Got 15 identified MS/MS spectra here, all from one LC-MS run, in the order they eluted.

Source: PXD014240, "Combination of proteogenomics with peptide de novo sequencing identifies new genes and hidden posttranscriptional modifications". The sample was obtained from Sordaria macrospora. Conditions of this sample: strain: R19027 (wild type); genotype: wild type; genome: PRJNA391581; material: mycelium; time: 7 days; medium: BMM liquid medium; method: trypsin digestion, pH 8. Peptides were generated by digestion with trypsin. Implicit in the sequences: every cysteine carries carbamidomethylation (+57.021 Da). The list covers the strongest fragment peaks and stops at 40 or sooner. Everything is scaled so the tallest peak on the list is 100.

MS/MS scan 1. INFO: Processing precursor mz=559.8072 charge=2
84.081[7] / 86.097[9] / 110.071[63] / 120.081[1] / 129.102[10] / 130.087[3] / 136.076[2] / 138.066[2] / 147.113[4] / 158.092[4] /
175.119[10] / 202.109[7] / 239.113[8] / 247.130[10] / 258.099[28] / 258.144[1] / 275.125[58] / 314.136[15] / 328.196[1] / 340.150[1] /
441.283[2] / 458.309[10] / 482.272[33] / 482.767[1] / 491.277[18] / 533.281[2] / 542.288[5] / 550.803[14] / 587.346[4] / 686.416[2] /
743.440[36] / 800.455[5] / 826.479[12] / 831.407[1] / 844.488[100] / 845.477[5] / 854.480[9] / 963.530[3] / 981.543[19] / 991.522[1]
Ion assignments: y1 (175.119), y4 (458.309), y5 (587.346), y6 (686.416), y7 (743.440), y8 (844.488), y9 (981.543), y9++ (491.277), b2 (275.125), b8 (831.407), y1-NH3 (158.092), y3-NH3 (328.196), y4-NH3 (441.283), y8-H2O (826.479), y9-H2O (963.530), y9-H2O++ (482.272), y9-NH3++ (482.767), a2 (247.130), precursor-H2O++ (550.803), int HT (239.113), int TGV (258.144), immonium L/I (86.097), immonium H (110.071)
Call: HHTGVELGLR
ID confidence: 99%

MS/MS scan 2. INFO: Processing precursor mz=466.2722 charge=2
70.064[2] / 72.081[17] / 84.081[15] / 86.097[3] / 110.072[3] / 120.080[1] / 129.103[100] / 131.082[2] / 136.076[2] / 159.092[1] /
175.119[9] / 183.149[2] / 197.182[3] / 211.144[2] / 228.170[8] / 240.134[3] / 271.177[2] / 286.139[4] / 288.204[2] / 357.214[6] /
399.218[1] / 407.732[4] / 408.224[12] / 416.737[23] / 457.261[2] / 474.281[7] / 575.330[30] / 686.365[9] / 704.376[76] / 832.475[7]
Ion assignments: y1 (175.119), y2 (288.204), y3 (474.281), y4 (575.330), y5 (704.376), y6 (832.475), y6++ (416.737), b2 (228.170), b3 (357.214), y2-NH3 (271.177), y5-H2O (686.365), y6-H2O++ (407.732), y6-NH3++ (408.224), b2-NH3 (211.144), precursor-H2O++ (457.261), immonium V (72.081), immonium K-NH3 (84.081), immonium L/I (86.097), immonium W (159.092)
Call: VKETWLR
ID confidence: 99%

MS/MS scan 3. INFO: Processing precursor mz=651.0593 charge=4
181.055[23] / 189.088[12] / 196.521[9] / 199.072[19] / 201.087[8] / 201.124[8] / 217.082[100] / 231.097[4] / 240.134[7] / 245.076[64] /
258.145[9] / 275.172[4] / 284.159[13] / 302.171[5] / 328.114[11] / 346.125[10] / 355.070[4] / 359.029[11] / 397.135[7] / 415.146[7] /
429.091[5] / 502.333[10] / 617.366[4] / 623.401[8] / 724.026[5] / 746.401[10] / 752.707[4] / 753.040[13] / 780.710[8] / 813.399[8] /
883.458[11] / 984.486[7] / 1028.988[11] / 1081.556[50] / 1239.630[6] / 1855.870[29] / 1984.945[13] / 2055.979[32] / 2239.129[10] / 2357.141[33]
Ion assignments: y2 (275.172), y4 (502.333), y5 (617.366), y6 (746.401), y7 (883.458), y9 (1081.556), y11 (1239.630), y14++ (813.399), y16 (1855.870), y17 (1984.945), y18 (2055.979), y20+++ (752.707), y21 (2357.141), b2 (245.076), b3 (346.125), y2-NH3 (258.145), b3-H2O (328.114), b4-H2O (415.146), a2 (217.082), int TS (189.088), int AE (201.087), int SL (201.124), int ET (231.097), int TSL-H2O (284.159), int TSL (302.171)
Call: DETSLAETEKEESAPTHEDKVQK
ID confidence: 99%

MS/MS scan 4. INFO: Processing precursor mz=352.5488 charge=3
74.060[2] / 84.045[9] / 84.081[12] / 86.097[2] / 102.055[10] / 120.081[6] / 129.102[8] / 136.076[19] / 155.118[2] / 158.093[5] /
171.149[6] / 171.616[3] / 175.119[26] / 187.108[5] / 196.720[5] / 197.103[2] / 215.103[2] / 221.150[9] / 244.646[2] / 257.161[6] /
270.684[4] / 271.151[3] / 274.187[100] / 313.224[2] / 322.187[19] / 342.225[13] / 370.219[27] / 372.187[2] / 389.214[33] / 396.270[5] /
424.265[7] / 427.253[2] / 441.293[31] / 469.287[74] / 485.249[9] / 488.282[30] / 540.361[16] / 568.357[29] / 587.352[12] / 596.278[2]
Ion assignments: y1 (175.119), y2 (274.187), y3 (389.214), y4 (488.282), y4++ (244.646), y5 (587.352), b3 (271.151), b4 (370.219), b5 (469.287), b6 (568.357), y1-NH3 (158.093), y2-NH3 (257.161), y3-NH3 (372.187), b2-NH3 (197.103), a4 (342.225), a5 (441.293), a6 (540.361), int VD-CO (187.108), int VD (215.103)
Call: GRGVVVVDVR
ID confidence: 99%

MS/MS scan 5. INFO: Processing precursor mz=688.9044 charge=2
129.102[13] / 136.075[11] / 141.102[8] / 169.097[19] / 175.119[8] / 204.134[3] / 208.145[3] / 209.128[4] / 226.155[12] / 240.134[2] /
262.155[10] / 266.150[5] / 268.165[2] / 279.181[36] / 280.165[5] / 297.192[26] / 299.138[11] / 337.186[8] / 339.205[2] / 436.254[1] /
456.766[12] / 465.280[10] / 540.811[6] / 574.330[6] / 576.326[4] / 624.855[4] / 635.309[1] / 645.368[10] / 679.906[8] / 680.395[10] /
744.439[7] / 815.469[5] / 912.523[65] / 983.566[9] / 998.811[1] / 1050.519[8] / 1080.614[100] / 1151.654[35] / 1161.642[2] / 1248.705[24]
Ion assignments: y1 (175.119), y5 (574.330), y6 (645.368), y7 (744.439), y8 (815.469), y9 (912.523), y9++ (456.766), y10 (983.566), y11 (1080.614), y11++ (540.811), y12 (1151.654), y12++ (576.326), y13 (1248.705), y13++ (624.855), b2 (226.155), b3 (297.192), b5 (465.280), b2-H2O (208.145), b2-NH3 (209.128), b3-H2O (279.181), b3-NH3 (280.165), precursor-NH3++ (680.395), int PA-CO (141.102), int PA (169.097), int APA (240.134), int PAP (266.150), int PAV (268.165), int PAPA (337.186), int APAV (339.205), int PAPAV (436.254)
Call: KPAPAPAVASLQAR
ID confidence: 99%

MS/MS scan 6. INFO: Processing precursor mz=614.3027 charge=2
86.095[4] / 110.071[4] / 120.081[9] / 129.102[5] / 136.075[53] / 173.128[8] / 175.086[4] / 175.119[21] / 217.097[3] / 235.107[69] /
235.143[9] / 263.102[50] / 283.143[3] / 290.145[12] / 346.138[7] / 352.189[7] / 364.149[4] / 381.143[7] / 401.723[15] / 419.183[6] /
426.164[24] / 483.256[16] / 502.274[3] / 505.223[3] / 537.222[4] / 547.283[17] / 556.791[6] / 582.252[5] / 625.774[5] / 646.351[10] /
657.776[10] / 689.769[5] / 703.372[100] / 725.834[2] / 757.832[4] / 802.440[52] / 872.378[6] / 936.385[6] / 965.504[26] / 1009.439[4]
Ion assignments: y1 (175.119), y2 (290.145), y3 (419.183), y4 (547.283), y5 (646.351), y6 (703.372), y6++ (352.189), y7 (802.440), y7++ (401.723), y8 (965.504), y8++ (483.256), y9++ (556.791), b2 (263.102), b3 (426.164), b5 (582.252), a2 (235.107), immonium F (120.081), immonium Y (136.075)
Call: DFYVGVKEDR
ID confidence: 99%

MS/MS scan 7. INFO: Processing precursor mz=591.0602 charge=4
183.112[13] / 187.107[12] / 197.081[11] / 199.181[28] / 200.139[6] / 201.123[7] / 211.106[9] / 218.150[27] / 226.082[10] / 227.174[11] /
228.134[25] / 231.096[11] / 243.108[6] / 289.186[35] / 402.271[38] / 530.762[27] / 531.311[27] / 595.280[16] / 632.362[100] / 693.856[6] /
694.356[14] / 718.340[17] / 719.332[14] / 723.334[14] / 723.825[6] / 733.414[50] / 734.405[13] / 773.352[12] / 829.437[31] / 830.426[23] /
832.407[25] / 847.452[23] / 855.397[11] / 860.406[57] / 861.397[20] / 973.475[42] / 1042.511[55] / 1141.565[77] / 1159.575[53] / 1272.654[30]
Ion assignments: y2 (218.150), y3 (289.186), y4 (402.271), y5 (531.311), y6 (632.362), y7 (733.414), y8 (847.452), b2 (228.134), b5 (595.280), b6 (723.334), b7 (860.406), b8 (973.475), b9++ (530.762), b10 (1159.575), b11 (1272.654), b12++ (693.856), y2-NH3 (201.123), y8-H2O (829.437), y8-NH3 (830.426), b2-NH3 (211.106), b9-H2O (1042.511), b10-H2O (1141.565), a2 (200.139), a7 (832.407), int SV (187.107), int TE (231.096), int NQ (243.108)
Call: LNTHEQHISVLNQNTTELAAK
ID confidence: 99%

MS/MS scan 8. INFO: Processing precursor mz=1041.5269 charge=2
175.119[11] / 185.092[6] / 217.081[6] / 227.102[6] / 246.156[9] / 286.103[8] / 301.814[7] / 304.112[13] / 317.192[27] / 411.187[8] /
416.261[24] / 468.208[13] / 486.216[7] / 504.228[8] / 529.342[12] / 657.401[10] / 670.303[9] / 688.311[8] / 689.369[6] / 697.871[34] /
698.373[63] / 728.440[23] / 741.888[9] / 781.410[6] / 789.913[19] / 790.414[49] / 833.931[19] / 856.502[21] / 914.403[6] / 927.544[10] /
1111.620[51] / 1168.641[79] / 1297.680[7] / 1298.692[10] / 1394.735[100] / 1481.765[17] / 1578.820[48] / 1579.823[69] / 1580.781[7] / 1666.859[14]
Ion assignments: y1 (175.119), y2 (246.156), y3 (317.192), y4 (416.261), y5 (529.342), y6 (657.401), y7 (728.440), y8 (856.502), y9 (927.544), y11 (1111.620), y12 (1168.641), y13 (1297.680), y14 (1394.735), y14++ (697.871), y15 (1481.765), y16 (1578.820), y16++ (789.913), b5 (504.228), b7 (688.311), b9 (914.403), b5-H2O (486.216), b7-H2O (670.303), int SP (185.092), int SE (217.081), int PE (227.102), int SSE-H2O (286.103), int SSE (304.112), int PSPE (411.187), int PSPEG (468.208), y13 M+1 (1298.692), y16 M+1 (1579.823)
Call: LSSESPSPEGPSAQAQIVAAR
ID confidence: 99%

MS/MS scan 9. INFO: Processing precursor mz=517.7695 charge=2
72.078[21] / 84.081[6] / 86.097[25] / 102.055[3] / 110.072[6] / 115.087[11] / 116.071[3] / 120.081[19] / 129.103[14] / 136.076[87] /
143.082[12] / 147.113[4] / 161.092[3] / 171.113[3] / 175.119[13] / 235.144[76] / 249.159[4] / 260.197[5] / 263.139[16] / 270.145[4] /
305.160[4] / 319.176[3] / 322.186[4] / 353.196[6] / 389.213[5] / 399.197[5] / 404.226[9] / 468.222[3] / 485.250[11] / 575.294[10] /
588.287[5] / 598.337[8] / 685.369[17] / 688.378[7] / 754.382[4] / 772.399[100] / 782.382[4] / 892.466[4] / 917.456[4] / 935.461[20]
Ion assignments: y1 (175.119), y2 (322.186), y3 (485.250), y4 (598.337), y5 (685.369), y6 (772.399), y7 (935.461), b2 (263.139), y2-NH3 (305.160), y3-NH3 (468.222), y6-H2O (754.382), y7-H2O (917.456), a2 (235.144), immonium L/I (86.097), immonium F (120.081), immonium Y (136.076)
Call: VYSSLYFR
ID confidence: 99%

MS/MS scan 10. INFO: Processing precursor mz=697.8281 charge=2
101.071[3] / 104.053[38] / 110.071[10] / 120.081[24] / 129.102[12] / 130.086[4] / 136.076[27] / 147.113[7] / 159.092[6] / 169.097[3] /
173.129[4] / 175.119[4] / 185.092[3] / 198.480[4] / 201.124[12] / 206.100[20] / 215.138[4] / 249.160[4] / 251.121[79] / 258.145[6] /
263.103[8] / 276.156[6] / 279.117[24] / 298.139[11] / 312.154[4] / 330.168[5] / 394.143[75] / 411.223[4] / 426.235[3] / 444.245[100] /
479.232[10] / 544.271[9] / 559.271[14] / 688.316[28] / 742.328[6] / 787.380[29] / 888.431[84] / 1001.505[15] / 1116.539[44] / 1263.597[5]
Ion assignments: y1 (147.113), y2 (276.156), y4 (444.245), y5 (559.271), y6 (688.316), y7 (787.380), y8 (888.431), y9 (1001.505), y10 (1116.539), y11 (1263.597), b2 (279.117), b3 (394.143), y1-H2O (129.102), y1-NH3 (130.086), y2-H2O (258.145), y3-NH3 (330.168), y4-H2O (426.235), a2 (251.121), int PA (169.097), int TV-CO (173.129), int TV (201.124), int IT (215.138), int FD (263.103), int PAE (298.139), immonium M (104.053), immonium F (120.081)
Call: MFDITVEDPAEK
ID confidence: 99%

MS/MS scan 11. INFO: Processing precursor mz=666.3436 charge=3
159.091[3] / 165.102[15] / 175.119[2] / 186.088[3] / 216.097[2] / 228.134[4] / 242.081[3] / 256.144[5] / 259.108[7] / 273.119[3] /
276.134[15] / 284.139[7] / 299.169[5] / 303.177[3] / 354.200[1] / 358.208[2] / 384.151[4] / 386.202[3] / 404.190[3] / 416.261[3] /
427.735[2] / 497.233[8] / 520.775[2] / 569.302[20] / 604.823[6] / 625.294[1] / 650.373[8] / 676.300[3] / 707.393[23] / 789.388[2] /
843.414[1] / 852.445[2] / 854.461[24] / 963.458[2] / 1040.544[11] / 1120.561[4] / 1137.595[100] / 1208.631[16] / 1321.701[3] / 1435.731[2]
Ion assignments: y1 (175.119), y2 (303.177), y3 (416.261), y5 (650.373), y6 (707.393), y6++ (354.200), y7 (854.461), y7++ (427.735), y8 (1040.544), y8++ (520.775), y9 (1137.595), y9++ (569.302), y10 (1208.631), y10++ (604.823), y11 (1321.701), b2 (276.134), b3 (404.190), b6 (676.300), b7 (789.388), y9-NH3 (1120.561), y15-H2O++ (852.445), b2-NH3 (259.108), int AN (186.088), int QS (216.097), int NL (228.134), int PW-CO (256.144), int SAN (273.119), int PW (284.139), int ANL (299.169), int SANL (386.202), immonium W (159.091)
Call: FQQSANLAPWFGPHLQR
ID confidence: 99%

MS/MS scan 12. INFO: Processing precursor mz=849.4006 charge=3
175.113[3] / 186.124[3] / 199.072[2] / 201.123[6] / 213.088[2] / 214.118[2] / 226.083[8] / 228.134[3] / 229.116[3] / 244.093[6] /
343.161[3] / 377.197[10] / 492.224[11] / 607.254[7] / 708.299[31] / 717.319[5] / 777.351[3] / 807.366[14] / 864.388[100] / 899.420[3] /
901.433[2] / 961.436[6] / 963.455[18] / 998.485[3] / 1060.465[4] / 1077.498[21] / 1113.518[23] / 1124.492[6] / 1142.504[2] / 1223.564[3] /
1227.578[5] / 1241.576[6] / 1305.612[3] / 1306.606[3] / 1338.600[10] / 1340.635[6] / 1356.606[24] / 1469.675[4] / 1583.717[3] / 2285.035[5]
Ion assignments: y3 (377.197), y4 (492.224), y5 (607.254), y6 (708.299), y7 (807.366), y8 (864.388), y9 (963.455), y10 (1077.498), y12 (1305.612), b2 (244.093), b7 (777.351), b10 (1142.504), b11 (1241.576), b12 (1356.606), b13 (1469.675), b14 (1583.717), y10-NH3 (1060.465), b2-H2O (226.083), b9-H2O (961.436), b10-H2O (1124.492), b11-H2O (1223.564), b12-H2O (1338.600), int NV-CO (186.124), int VT (201.123), int PD (213.088), int NV (214.118), int IN (228.134), int DI (229.116), int DIN (343.161), y12 M+1 (1306.606)
Call: ENPDAIHTTYVDINVGVTDDMAR
ID confidence: 99%

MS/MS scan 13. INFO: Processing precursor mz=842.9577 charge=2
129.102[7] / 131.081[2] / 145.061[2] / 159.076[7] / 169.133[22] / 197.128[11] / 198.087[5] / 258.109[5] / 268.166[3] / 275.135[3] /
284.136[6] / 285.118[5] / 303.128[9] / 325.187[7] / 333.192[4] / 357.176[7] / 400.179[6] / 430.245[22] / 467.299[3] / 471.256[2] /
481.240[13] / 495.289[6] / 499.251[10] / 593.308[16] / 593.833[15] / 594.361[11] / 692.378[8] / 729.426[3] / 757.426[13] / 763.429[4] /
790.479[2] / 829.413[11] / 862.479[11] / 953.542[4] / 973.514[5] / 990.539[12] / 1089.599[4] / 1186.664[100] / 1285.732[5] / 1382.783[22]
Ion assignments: y2 (333.192), y3 (430.245), y4 (593.308), y5 (692.378), y7 (862.479), y8 (990.539), y9 (1089.599), y10 (1186.664), y10++ (593.833), y11 (1285.732), y12 (1382.783), b2 (159.076), b4 (303.128), b5 (400.179), b6 (499.251), y1-H2O (129.102), y8-NH3 (973.514), b3-H2O (198.087), b4-H2O (285.118), b6-H2O (481.240), a2 (131.081), a4 (275.135), a6 (471.256), int SG (145.061), int PV-CO (169.133), int PV (197.128), int PW (284.136), int PVQ (325.187), int PVQGI (495.289), int PVQGIV (594.361)
Call: ASGSPVPVQGIVYPWK
ID confidence: 99%

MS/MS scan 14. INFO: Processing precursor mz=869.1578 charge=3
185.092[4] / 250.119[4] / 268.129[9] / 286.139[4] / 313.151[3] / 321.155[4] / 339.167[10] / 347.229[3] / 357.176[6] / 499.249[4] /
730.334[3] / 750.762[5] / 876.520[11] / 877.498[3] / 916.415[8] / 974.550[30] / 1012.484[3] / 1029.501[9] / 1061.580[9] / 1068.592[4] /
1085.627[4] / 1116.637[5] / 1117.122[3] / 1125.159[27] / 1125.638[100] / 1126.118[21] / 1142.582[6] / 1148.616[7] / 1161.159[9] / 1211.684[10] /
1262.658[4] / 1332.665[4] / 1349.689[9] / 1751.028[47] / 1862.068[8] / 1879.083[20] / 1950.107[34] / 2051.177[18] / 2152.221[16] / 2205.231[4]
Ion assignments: y10 (1085.627), y16 (1751.028), y17 (1879.083), y19 (2051.177), y20 (2152.221), b2 (185.092), b3 (286.139), b4 (357.176), y10-NH3 (1068.592), y17-NH3 (1862.068), y21-NH3++ (1116.637), b3-H2O (268.129), b4-H2O (339.167), int PTTAQ (499.249)
Call: SPTAPTTAQPTIQILPGYRPGILGR
ID confidence: 90%
Probable co-eluting peptide: SDKSPTNWLLLSNSSPSTQTLSLK, charge 3, m/z 868.79; its peaks: y3 (347.229), b7 (730.334), y8 (877.498), b8 (916.415), y9 (974.550), b9 (1029.501), y10 (1061.580), b10 (1142.582), y11 (1148.616), y12 (1262.658), y13 (1349.689)

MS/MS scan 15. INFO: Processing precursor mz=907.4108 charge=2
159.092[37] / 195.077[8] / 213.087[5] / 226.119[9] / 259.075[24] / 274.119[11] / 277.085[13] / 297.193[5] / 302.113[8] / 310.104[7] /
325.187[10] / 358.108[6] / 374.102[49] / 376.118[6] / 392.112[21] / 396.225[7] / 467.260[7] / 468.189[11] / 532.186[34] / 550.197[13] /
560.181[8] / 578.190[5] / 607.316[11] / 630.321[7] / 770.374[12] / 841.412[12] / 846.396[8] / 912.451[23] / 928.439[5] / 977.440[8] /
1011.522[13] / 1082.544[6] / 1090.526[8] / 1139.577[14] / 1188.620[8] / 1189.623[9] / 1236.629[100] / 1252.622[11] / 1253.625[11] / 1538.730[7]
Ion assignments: y5 (607.316), y6 (770.374), y7 (841.412), y8 (912.451), y9 (1011.522), y10 (1082.544), y11 (1139.577), y12 (1236.629), b2 (277.085), b3 (392.112), b4 (578.190), b2-CH4SO (213.087), b2-H2O (259.075), b3-H2O (374.102), b4-H2O (560.181), a4 (550.197), int PGA (226.119), int DW-CO (274.119), int DW (302.113), int PGAV (325.187), int PGAVA (396.225), int PGAVAA (467.260), immonium W (159.092)
Call: EM(+15.99)DWPGAVAAYSEMIK
ID confidence: 99%